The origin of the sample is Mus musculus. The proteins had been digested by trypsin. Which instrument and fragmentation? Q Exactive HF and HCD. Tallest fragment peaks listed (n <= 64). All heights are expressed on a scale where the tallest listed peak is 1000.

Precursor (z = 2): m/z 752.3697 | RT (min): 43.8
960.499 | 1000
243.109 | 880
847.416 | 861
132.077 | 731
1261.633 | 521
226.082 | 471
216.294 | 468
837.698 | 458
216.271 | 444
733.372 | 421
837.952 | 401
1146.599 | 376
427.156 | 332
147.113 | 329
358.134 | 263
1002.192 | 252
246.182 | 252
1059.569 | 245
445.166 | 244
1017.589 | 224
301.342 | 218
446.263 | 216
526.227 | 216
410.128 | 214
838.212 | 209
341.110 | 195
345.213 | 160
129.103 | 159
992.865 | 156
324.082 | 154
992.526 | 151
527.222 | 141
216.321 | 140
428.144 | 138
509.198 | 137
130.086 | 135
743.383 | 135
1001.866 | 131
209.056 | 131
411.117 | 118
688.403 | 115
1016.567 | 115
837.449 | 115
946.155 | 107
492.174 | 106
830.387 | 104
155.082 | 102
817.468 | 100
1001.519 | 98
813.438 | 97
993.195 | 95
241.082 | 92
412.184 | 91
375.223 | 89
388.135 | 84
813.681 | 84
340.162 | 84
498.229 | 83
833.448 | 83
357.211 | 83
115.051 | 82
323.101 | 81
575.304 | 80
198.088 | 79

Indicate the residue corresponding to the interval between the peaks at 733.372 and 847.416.
That is a gap of 114.044, so it matches asparagine (N) (residue mass 114.043).

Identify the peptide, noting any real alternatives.
NQDSVINGTEAEVK
P(correct): 99%
Lower-ranked matches: none close

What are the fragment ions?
[(129.103, "y1-H2O"), (130.086, "y1-NH3"), (147.113, "y1"), (226.082, "b2-NH3"), (243.109, "b2"), (246.182, "y2"), (341.110, "b3-NH3"), (357.211, "y3-H2O"), (358.134, "b3"), (375.223, "y3"), (427.156, "b4-H2O"), (428.144, "b4-NH3"), (445.166, "b4"), (446.263, "y4"), (526.227, "b5-H2O"), (575.304, "y5"), (733.372, "y7"), (830.387, "y8-NH3"), (847.416, "y8"), (960.499, "y9"), (1059.569, "y10"), (1146.599, "y11"), (1261.633, "y12")]

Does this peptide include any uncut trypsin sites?
No missed cleavages.

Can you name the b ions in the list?
b2, b3 and b4.

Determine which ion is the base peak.
m/z 960.499 corresponds to y9, i.e. the last 9 residues (INGTEAEVK), charge 1+.

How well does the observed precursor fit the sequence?
Calc. m/z 752.3679, error +2.4 ppm.